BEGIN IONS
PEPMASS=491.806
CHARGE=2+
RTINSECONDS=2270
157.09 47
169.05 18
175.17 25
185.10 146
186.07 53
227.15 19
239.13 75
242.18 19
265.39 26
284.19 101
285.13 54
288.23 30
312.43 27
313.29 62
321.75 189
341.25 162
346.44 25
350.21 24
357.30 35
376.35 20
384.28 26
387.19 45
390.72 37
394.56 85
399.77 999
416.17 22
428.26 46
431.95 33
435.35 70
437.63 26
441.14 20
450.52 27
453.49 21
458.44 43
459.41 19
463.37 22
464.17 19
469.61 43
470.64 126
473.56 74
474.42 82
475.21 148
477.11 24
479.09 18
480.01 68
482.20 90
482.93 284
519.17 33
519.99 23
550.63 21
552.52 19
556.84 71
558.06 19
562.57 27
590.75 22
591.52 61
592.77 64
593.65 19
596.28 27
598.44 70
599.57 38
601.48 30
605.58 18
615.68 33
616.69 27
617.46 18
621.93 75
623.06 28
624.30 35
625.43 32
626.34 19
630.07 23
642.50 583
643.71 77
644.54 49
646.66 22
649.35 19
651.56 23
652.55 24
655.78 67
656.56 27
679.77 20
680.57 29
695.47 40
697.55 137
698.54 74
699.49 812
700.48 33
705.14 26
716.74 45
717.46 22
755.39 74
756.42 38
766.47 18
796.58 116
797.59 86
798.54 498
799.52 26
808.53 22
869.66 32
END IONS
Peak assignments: 175.17 [y1 +R]; 288.23 [y2 +L]; 458.44 [y4 +AV]; 642.50 [y6 +PS]; 321.75 [y6²⁺]; 699.49 [y7 +G]; 798.54 [y8 +V]; 399.77 [y8²⁺]; 185.10 [b2 +LA]; 284.19 [b3 +V]; 341.25 [b4 +G]; 596.28 [b7 +PSA]; 695.47 [b8 +V]; 808.53 [b9 +L]; 313.29 [a4]; 482.93 [p-H2O²⁺]; 700.48 [y7+i]; 799.52 [y8+i]
Best match: LAVGPSAVLR (prob. 99%)
Mods: none | Formula: C44H79N13O12 | Monoisotopic mass: 981.5971 Da | Matched intensity: 54% | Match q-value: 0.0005 | Observed mass: 981.597 Da | Order not fixed by the main ion series: L1-A2, P5-S6

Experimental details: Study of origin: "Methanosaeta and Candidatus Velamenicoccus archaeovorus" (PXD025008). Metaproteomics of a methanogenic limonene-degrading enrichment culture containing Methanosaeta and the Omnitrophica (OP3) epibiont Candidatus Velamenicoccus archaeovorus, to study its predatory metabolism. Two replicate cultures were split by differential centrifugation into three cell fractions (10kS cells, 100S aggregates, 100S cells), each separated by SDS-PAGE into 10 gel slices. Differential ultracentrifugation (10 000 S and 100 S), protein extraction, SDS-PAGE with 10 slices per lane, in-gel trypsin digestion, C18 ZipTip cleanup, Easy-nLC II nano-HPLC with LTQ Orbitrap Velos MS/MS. Digestion protease: trypsin. Instrument and fragmentation method: LTQ Orbitrap Velos, CID. Fragments were measured at unit resolution, so match them within 0.5 m/z.